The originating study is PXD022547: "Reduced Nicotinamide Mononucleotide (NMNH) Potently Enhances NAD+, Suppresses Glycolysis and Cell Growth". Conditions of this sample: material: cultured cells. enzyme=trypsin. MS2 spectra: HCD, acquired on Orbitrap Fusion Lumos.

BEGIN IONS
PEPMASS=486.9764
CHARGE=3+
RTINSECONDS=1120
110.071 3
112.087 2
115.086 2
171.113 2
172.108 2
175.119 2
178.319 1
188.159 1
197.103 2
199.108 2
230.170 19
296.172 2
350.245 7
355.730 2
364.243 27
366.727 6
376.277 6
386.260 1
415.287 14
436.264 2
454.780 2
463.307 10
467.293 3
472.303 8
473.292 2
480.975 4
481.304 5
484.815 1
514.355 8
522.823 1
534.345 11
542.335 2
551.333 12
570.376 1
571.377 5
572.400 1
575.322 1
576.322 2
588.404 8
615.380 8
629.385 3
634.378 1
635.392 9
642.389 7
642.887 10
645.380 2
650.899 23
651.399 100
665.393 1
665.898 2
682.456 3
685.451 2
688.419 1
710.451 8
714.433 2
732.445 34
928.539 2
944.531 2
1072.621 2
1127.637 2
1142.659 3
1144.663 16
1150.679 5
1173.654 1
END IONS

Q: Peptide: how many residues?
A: The peptide is 10 residues long.

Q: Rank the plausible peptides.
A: GK[TMT6plex]VGRPTASK[TMT6plex]
Match probability: 99%
Other contenders: -

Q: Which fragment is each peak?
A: 112.087 = Imm-R-17, 230.170 = whole tag, 355.730 = b5-17(2+), 364.243 = b5(2+), 366.727 = y5(2+), 376.277 = y1, 415.287 = b2, 436.264 = y6-17(2+), 454.780 = b7-17(2+), 463.307 = y2, 473.292 = y7(2+), 480.975 = p-18(3+), 481.304 = p-17(3+), 514.355 = b3, 522.823 = y8(2+), 534.345 = y3, 571.377 = b4, 635.392 = y4, 710.451 = b5-17, 714.433 = y5-18, 732.445 = y5, 928.539 = y7-17

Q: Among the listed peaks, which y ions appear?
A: y1, y2, y3, y4, y5, y7 and y8.

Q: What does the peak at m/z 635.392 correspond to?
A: Ion: y4. m/z: 635.392. Corresponds to the last 4 residues (TASK), charge 1+.